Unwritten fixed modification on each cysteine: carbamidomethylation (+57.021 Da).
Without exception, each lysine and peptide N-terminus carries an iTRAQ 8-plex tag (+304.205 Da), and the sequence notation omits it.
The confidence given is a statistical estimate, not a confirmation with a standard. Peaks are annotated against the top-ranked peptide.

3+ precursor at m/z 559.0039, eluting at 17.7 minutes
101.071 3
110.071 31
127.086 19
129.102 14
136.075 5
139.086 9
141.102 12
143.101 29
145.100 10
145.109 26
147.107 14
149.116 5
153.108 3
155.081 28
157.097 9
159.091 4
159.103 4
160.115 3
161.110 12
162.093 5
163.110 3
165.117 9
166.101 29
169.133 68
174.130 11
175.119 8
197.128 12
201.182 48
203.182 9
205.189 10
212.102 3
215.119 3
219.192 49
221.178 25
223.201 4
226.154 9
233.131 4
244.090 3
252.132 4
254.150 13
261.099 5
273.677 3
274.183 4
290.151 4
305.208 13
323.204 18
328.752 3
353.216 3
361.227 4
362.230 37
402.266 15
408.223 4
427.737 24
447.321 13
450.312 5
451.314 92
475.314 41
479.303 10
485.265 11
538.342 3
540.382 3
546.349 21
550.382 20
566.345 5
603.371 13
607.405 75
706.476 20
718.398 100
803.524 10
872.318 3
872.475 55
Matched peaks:
| m/z | ion |
|---|---|
| 451.314 | y(1) |
| 550.382 | y(2) |
| 607.405 | y(3) |
| 706.476 | y(4) |
| 803.524 | y(5) |
| 402.266 | y(5)++ |
| 479.303 | y(7)++ |
| 362.230 | b(1) |
| 475.314 | b(2) |
| 546.349 | b(3) |
| 603.371 | b(4) |
| 718.398 | b(5) |
| 872.475 | b(7) |
| 447.321 | a(2) |
| 127.086 | internal-PG-CO |
| 129.102 | internal-VG-CO |
| 155.081 | internal-PG |
| 157.097 | internal-VG |
| 169.133 | internal-PV-CO |
| 197.128 | internal-PV |
| 244.090 | internal-AGD |
| 252.132 | internal-PGP |
| 254.150 | internal-GPV |
| 353.216 | internal-PVGV |
| 408.223 | internal-PGPVG |
| 305.208 | cleaved tag |
Proposed sequence: GLAGDPGPVGVK (0.99)
PTMs: only the fixed ones
Chemical formula: C61[13C]14H127N19[15N]2O21
Calculated mass: 1673.9926 Da
Intensity explained: 59%
Backbone bonds with an ion: 10 of 11
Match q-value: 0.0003
Precursor neutral mass: 1673.990 Da

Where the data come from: Protease: trypsin. Recorded on Q Exactive.